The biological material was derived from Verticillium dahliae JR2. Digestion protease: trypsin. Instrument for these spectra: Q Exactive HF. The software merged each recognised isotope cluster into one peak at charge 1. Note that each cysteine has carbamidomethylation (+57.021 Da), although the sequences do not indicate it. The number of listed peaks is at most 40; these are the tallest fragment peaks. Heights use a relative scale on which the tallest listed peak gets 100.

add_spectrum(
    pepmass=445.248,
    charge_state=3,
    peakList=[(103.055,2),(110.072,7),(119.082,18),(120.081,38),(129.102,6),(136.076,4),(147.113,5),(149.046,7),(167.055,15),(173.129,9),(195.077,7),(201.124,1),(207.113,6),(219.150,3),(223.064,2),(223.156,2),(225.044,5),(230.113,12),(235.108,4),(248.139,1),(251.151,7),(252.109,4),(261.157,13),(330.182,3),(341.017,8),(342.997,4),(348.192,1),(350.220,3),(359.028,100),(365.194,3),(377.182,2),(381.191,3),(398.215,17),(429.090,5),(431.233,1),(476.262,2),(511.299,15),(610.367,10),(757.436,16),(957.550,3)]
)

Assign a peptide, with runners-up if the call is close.
TQFSIFVLHNK
How sure: 0.99
Other contenders: -

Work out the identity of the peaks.
147.11 (y1 +K), 261.16 (y2 +N), 398.22 (y3 +H), 511.30 (y4 +L), 610.37 (y5 +V), 757.44 (y6 +F), 957.55 (y8 +SI), 230.11 (b2 +TQ), 377.18 (b3 +F), 129.10 (y1-H2O), 381.19 (y3-NH3), 330.18 (int. FSI-H2O), 348.19 (int. FSI), 350.22 (int. VLH), 365.19 (int. LHN), 110.07 (Imm-H), 120.08 (Imm-F)

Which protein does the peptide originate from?
Uncharacterized protein (VDGE_04785, A0A444S6Q3), residues 204 to 214; it is shared, with other genes numbering 1.

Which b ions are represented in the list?
b2 and b3.

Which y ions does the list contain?
y1, y2, y3, y4, y5, y6 and y8.

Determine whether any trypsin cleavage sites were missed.
No.